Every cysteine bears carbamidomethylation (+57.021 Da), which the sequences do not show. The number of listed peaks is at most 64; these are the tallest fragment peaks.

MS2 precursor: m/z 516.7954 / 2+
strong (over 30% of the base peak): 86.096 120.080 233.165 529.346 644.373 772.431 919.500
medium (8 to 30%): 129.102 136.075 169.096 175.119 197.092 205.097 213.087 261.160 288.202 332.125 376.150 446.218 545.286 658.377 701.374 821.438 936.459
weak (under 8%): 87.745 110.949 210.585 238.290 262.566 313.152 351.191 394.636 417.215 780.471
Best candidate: IFGAN[+0.9840]GALLR
Assignment confidence: very strong
Mods: deamidation on N5 | Formula: C47H77N13O13 | Monoisotopic mass: 1031.5764 Da | Error: -0.1 ppm | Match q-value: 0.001 | Measured neutral mass: 1031.576 Da | Stretches of unproven order: G3-A4, G6-L8
Annotation:
L/I immonium	86.10
F immonium	120.08
y1+	175.12
internal-FG	205.10
a2+	233.17
b2+	261.16
y2+	288.20
y5+	529.35
y6+	644.37
y8+	772.43
y9+	919.50

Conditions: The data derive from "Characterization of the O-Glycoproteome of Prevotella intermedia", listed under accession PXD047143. The sample was taken from Prevotella intermedia ATCC 25611 = DSM 20706. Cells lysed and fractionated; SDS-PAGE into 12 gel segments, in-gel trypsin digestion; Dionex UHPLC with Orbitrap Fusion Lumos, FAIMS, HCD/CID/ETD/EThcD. Recorded for this sample: strain: ATCC 25611. Digest: trypsin. The data come from Orbitrap Fusion Lumos.